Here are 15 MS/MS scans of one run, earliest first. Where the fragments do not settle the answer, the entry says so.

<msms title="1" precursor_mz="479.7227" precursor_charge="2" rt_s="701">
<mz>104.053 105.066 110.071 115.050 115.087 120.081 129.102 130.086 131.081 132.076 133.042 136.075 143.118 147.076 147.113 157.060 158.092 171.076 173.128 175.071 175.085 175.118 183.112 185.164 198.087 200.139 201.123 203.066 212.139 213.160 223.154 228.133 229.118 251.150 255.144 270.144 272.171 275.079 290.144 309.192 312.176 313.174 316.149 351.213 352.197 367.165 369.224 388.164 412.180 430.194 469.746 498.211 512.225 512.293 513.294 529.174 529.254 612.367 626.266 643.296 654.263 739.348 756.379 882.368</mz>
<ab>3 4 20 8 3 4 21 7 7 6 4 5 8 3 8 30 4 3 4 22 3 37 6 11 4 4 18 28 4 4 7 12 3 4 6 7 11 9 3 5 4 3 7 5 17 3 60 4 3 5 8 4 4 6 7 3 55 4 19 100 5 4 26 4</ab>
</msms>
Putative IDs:
* SDINC[Carbamidomethyl]PPR (very strong, 99%)
Mass error: -3.1 ppm; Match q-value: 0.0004; Protein's organism: Salmo salar
Fragment annotation:
133.042	C(cam) immonium
158.092	y1-NH3
175.071	a2
175.118	y1
200.139	internal IN-CO
201.123	internal DI-CO
203.066	b2
228.133	internal IN
229.118	internal DI
255.144	y2-NH3
272.171	y2
275.079	internal NC[Carbamidomethyl]
316.149	b3
351.213	y3-H2O
352.197	y3-NH3
369.224	y3
388.164	internal INC[Carbamidomethyl]
412.180	b4-H2O
430.194	b4
512.225	y4-NH3
529.254	y4
626.266	y5-NH3
643.296	y5
739.348	y6-NH3
756.379	y6

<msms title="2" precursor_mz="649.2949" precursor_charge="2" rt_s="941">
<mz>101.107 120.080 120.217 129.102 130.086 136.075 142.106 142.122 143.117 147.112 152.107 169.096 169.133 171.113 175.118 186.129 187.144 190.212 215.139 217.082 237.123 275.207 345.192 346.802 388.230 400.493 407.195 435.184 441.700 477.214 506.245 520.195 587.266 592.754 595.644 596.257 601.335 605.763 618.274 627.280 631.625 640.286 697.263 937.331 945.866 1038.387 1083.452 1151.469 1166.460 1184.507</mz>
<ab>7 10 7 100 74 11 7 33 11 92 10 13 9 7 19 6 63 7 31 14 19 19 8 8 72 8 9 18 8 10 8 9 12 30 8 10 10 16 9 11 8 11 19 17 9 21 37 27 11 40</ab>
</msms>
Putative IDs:
* ITDETDYYKK plus a sodium ion in place of a proton (+21.982 Da), site not determined (strong, 90%)
Fragment annotation:
101.107	K immonium
129.102	y1-H2O
130.086	y1-NH3
136.075	Y immonium
147.112	y1
187.144	a2
215.139	b2
217.082	internal TD
275.207	y2
592.754	y9²⁺
601.335	y4
640.286	precursor-H2O²⁺
697.263	b6
1083.452	y8
1151.469	b9
1184.507	y9

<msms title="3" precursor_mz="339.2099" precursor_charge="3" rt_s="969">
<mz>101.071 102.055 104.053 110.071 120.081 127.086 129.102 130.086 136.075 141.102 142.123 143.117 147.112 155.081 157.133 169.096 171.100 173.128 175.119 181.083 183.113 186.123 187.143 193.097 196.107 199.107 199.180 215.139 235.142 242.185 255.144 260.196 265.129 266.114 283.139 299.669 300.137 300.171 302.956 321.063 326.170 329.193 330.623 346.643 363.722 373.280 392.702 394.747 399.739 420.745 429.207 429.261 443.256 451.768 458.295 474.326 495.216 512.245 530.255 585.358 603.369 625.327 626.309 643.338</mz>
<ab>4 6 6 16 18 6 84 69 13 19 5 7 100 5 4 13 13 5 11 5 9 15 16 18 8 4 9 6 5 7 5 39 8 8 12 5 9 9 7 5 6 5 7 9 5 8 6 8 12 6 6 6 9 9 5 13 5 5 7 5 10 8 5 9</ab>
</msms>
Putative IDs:
* LNK[Carbamidomethyl]ETLLK (moderate, 75%)
* anything else (very weak, 25%)
Fragment annotation:
102.055	E immonium
129.102	y1-H2O
130.086	y1-NH3
147.112	y1
187.143	y3²⁺
242.185	y2-H2O
260.196	y2
373.280	y3
394.747	y6²⁺
429.207	internal NK[Carbamidomethyl]E
443.256	y7-NH3²⁺
451.768	y7²⁺
474.326	y4
530.255	internal NK[Carbamidomethyl]ET
585.358	y5-H2O
603.369	y5
625.327	b5-H2O
626.309	b5-NH3
643.338	b5

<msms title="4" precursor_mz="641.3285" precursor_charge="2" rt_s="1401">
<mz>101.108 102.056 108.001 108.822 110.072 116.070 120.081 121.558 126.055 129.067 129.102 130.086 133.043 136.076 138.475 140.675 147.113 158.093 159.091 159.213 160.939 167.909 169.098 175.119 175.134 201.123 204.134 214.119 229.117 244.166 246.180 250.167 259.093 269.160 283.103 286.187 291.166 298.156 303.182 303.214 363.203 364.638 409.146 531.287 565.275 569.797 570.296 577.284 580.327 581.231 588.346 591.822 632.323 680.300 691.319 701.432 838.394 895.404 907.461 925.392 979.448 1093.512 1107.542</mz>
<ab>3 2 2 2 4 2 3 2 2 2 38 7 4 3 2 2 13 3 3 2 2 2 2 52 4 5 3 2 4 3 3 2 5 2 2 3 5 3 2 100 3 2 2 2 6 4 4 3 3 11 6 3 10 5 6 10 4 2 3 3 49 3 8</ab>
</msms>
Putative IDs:
* KWEDIGLDKR with a sodium ion in place of a proton (+21.982 Da) (unlocalised) (strong, 90%)
Fragment annotation:
101.108	a1
158.093	y1-NH3
159.091	W immonium
175.119	y1
201.123	internal DI-CO
229.117	internal DI
286.187	y2-NH3
298.156	b2-NH3
303.214	y2
577.284	y9²⁺
581.231	b4
588.346	y5
632.323	precursor-H2O²⁺
701.432	y6
979.448	b8
1107.542	b9

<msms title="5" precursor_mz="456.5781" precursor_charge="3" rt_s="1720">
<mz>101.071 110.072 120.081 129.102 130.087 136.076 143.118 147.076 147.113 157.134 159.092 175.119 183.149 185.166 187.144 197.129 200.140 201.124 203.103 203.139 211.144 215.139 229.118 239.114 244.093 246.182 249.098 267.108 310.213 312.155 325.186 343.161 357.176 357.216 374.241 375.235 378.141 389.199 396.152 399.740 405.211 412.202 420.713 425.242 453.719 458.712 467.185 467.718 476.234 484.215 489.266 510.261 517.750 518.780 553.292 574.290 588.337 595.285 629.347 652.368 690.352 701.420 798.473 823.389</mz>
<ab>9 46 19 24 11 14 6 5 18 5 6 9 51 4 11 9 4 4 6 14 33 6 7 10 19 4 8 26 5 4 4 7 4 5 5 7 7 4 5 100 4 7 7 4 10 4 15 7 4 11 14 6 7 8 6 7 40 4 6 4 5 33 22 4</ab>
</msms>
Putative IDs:
* HEEAKIDQLTLA (very strong, 99%)
Mass error: +2.4 ppm; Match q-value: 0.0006; Protein's organism: Salmo salar
Fragment annotation:
101.071	Q immonium
110.072	H immonium
203.139	y2
239.114	a2
249.098	b2-H2O
267.108	b2
357.176	internal IDQ
357.216	internal KID
378.141	b3-H2O
396.152	b3
412.202	b7²⁺
467.185	b4
467.718	b8-NH3²⁺
476.234	b8²⁺
574.290	b10-H2O²⁺
595.285	b5
690.352	b6-H2O
823.389	b7

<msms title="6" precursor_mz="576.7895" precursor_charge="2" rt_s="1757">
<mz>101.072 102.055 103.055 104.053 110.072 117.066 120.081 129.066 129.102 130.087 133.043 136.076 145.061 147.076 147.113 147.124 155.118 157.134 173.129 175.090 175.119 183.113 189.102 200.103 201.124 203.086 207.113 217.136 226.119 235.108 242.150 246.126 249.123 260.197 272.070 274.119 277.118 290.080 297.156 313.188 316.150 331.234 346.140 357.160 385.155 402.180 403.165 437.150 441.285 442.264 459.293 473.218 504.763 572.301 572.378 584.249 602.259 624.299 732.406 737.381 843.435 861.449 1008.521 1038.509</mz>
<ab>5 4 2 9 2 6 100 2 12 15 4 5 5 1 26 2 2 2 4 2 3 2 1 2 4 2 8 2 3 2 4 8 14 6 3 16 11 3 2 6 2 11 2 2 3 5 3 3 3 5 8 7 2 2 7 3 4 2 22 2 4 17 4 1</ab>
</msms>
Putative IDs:
* GSFEC[Carbamidomethyl]IQAIK (very strong, 99%)
Mass error: -0.0 ppm; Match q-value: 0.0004
Fragment annotation:
101.072	Q immonium
102.055	E immonium
117.066	a2
120.081	F immonium
129.102	y1-H2O
130.087	y1-NH3
133.043	C(cam) immonium
145.061	b2
147.113	y1
200.103	internal QA
207.113	internal SF-CO
235.108	internal SF
242.150	internal IQ
249.123	internal FE-CO
260.197	y2
272.070	internal EC[Carbamidomethyl]-H2O
274.119	b3-H2O
277.118	internal FE
290.080	internal EC[Carbamidomethyl]
313.188	internal IQA
331.234	y3
402.180	internal C[Carbamidomethyl]IQ
403.165	b4-H2O
437.150	internal FEC[Carbamidomethyl]
441.285	y4-H2O
442.264	y4-NH3
459.293	y4
473.218	internal C[Carbamidomethyl]IQA
504.763	y8²⁺
572.378	y5
732.406	y6
843.435	y7-H2O
861.449	y7
1008.521	y8

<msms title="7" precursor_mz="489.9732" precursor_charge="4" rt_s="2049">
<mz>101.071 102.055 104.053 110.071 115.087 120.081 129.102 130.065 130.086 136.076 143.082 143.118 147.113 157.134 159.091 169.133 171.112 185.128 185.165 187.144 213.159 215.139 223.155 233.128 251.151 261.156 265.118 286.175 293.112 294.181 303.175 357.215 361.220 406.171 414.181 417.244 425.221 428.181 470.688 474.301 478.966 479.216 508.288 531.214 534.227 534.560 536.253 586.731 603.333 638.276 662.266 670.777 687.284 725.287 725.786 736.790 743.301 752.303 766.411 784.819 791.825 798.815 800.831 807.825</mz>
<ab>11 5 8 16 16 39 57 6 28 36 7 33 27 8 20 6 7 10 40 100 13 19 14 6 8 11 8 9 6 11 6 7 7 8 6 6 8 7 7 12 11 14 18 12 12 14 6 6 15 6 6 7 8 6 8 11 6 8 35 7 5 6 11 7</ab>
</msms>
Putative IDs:
* TLAAPYAEEYKEQMFK plus a calcium ion in place of two protons (+37.947 Da), site not determined (strong, 90%)
Fragment annotation:
101.071	Q immonium
102.055	E immonium
104.053	M immonium
120.081	F immonium
129.102	y1-H2O
130.086	y1-NH3
136.076	Y immonium
147.113	y1
187.144	a2
215.139	b2
286.175	b3
294.181	y2
357.215	b4
425.221	y3
534.227	y12³⁺
534.560	y12³⁺ 13C
536.253	y4-NH3
638.276	b11²⁺
662.266	y10-NH3²⁺
670.777	y10²⁺
743.301	y11-H2O²⁺
752.303	y11²⁺
791.825	y12-H2O²⁺
800.831	y12²⁺

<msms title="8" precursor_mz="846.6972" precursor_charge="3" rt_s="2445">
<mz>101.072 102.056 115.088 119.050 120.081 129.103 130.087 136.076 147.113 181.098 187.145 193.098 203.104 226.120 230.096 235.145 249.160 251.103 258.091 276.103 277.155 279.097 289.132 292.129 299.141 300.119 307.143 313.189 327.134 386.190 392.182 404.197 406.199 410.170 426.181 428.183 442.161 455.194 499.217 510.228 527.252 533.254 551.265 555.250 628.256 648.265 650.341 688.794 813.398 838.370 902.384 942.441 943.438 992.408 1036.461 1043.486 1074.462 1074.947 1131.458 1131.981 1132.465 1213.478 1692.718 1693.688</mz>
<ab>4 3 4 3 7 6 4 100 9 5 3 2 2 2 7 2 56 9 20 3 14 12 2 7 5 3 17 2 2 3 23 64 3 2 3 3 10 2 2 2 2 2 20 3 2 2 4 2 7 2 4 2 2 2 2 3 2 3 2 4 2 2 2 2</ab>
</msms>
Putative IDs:
* IYDYYQPSDQAETEYVFPC[Carbamidomethyl]K plus a sodium ion in place of a proton (+21.982 Da), site not determined (strong, 90%)
Fragment annotation:
101.072	Q immonium
102.056	E immonium
120.081	F immonium
129.103	y1-H2O
130.087	y1-NH3
136.076	Y immonium
147.113	y1
226.120	internal QP
230.096	internal PC[Carbamidomethyl]-CO
249.160	a2
251.103	internal YD-CO
258.091	internal PC[Carbamidomethyl]
277.155	b2
279.097	internal YD
289.132	y2-H2O
292.129	internal YQ
299.141	internal YY-CO
307.143	y2
327.134	internal YY
392.182	b3
404.197	y3
442.161	internal YDY
455.194	internal YYQ
527.252	a4
533.254	y4-H2O
551.265	y4
555.250	b4
650.341	y5
813.398	y6
902.384	y15-NH3²⁺
942.441	y7
943.438	y7 13C
1043.486	y8
1692.718	y14

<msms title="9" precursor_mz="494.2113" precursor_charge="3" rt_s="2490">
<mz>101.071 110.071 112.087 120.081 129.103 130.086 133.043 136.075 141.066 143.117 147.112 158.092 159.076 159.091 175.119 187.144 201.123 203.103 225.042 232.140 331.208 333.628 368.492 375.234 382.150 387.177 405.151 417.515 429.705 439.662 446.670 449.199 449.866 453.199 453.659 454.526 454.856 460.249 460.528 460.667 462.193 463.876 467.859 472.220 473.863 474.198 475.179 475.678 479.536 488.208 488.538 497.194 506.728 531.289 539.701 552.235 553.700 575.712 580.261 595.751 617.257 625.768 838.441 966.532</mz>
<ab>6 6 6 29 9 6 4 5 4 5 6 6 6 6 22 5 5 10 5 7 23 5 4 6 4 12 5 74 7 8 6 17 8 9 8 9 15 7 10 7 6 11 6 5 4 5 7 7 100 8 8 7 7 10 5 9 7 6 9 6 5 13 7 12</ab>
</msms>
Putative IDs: not identified

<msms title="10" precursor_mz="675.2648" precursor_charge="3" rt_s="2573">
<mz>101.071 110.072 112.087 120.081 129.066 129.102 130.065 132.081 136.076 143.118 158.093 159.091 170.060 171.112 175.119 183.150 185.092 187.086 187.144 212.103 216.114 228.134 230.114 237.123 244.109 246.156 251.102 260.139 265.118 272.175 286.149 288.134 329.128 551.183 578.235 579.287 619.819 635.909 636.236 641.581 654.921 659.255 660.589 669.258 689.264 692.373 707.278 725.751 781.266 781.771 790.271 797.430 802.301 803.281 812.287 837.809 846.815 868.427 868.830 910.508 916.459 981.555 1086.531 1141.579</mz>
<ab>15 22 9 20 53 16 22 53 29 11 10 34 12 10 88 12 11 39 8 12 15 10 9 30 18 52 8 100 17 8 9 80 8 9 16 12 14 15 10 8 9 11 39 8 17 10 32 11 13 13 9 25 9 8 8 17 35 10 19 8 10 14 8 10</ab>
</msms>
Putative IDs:
* TWIEYWPTSDEC[Carbamidomethyl]NER and a calcium ion in place of two protons (+37.947 Da), position not fixed by the fragments (weak, 40%)
* anything else (weak, 60%)
Fragment annotation:
112.087	R-NH3 immonium
136.076	Y immonium
158.093	y1-NH3
159.091	W immonium
175.119	y1
260.139	a2
286.149	y2-H2O
288.134	b2
578.235	y4
641.581	y14³⁺
669.258	precursor-H2O³⁺
689.264	y5-H2O
707.278	y5
803.281	y12-H2O²⁺
812.287	y12²⁺
868.830	y13²⁺

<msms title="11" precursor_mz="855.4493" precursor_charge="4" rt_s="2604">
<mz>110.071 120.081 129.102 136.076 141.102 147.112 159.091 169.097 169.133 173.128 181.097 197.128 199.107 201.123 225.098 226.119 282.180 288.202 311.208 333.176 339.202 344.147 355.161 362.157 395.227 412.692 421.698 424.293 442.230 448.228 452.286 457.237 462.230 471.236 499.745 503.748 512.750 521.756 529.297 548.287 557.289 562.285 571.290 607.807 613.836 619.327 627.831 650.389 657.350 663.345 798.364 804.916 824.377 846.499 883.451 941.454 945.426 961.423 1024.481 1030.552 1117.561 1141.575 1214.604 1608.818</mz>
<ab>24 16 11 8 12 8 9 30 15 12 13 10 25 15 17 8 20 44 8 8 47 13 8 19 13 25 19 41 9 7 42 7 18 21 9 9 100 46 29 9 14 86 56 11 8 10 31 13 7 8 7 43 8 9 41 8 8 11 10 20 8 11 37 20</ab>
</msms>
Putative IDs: no peptide assigned

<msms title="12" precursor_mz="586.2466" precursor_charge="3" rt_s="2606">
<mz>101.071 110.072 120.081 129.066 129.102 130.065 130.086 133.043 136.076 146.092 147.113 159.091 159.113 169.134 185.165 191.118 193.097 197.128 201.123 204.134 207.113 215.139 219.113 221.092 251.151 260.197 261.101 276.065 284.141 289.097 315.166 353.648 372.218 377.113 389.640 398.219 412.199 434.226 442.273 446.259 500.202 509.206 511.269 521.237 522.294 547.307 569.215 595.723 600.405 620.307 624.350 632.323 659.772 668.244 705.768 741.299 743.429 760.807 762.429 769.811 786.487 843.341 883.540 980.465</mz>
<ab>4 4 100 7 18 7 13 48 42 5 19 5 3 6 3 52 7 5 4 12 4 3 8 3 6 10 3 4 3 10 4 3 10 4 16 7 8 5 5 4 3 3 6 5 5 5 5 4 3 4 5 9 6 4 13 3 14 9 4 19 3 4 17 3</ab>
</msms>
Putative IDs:
* AFGYSVDMVEVGMEGK with a calcium ion in place of two protons (+37.947 Da); the site is not settled (strong, 90%)
Fragment annotation:
120.081	F immonium
129.102	y1-H2O
130.086	y1-NH3
136.076	Y immonium
147.113	y1
191.118	a2
193.097	internal GY-CO
204.134	y2
219.113	b2
221.092	internal GY
315.166	y3-H2O
521.237	y5
620.307	y6
659.772	y12²⁺
741.299	y13²⁺
760.807	y14-H2O²⁺
769.811	y14²⁺
843.341	y15²⁺

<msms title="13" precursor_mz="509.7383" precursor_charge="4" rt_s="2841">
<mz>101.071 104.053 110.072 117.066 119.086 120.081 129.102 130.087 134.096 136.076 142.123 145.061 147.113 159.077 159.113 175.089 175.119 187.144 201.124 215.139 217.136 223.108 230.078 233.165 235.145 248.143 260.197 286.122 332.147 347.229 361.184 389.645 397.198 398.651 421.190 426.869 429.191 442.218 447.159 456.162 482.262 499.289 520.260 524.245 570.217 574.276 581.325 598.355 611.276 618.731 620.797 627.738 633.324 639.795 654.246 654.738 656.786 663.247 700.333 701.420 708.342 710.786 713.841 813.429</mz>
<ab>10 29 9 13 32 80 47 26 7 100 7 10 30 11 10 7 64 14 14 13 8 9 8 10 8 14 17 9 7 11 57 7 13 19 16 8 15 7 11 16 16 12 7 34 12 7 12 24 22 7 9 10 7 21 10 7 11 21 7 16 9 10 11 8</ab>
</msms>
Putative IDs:
* KLEQVLADLDDFSYGER and a calcium ion in place of two protons (+37.947 Da), position not fixed by the fragments (strong, 90%)
Protein's organism: Salmo salar
Fragment annotation:
101.071	Q immonium
120.081	F immonium
136.076	Y immonium
175.119	y1
361.184	y3
447.159	y7-H2O²⁺
456.162	y7²⁺
482.262	b4-NH3
499.289	b4
524.245	y4
570.217	y9²⁺
581.325	b5-NH3
598.355	b5
611.276	y5
618.731	y10-H2O²⁺
627.738	y10²⁺
639.795	b11²⁺
654.246	y11-H2O²⁺
654.738	y11-NH3²⁺
663.247	y11²⁺
710.786	y12-H2O²⁺

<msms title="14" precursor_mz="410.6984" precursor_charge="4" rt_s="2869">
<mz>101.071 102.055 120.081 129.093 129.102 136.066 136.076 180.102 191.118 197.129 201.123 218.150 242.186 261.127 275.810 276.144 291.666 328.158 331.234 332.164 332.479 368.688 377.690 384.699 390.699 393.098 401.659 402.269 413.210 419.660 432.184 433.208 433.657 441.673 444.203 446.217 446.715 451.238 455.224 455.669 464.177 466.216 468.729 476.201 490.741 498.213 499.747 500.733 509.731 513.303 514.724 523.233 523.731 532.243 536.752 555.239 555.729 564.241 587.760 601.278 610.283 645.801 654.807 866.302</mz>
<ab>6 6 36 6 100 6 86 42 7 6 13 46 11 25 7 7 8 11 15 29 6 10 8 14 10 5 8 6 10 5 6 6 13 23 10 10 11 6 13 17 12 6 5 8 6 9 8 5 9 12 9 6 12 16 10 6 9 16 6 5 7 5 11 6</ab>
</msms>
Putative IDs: no reliable match

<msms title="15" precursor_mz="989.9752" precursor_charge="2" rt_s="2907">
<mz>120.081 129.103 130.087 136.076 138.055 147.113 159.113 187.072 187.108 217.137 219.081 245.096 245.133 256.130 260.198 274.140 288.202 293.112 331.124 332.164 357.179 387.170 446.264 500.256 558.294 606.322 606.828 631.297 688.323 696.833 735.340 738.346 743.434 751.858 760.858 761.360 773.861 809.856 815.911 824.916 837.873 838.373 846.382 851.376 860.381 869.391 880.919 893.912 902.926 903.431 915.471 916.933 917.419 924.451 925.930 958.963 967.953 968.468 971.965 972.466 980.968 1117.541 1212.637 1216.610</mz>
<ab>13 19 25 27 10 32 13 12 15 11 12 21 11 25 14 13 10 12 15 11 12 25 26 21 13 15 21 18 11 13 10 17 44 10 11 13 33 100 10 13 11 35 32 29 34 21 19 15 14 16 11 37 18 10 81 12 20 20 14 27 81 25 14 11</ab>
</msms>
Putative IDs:
* SGGEYQLIYVLNQDTIK, carrying a calcium ion in place of two protons (+37.947 Da) at an undetermined site (weak, 40%)
* anything else (weak, 60%)
Fragment annotation:
129.103	y1-H2O
130.087	y1-NH3
136.076	Y immonium
147.113	y1
260.198	y2
331.124	b4
735.340	b7
815.911	y13-H2O²⁺
824.916	y13²⁺
869.391	y7
880.919	y14-NH3²⁺
968.468	y8
980.968	precursor-H2O²⁺

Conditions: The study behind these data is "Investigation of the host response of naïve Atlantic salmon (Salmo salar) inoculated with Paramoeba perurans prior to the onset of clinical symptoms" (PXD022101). The sample was obtained from Salmo salar. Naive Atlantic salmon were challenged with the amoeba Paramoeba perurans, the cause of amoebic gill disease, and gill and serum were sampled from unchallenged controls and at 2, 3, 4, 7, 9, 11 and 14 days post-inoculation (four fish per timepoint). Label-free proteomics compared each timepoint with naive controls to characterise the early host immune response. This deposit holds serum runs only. The digest was prepared with trypsin. Spectra from Q Exactive, fragmentation method HCD.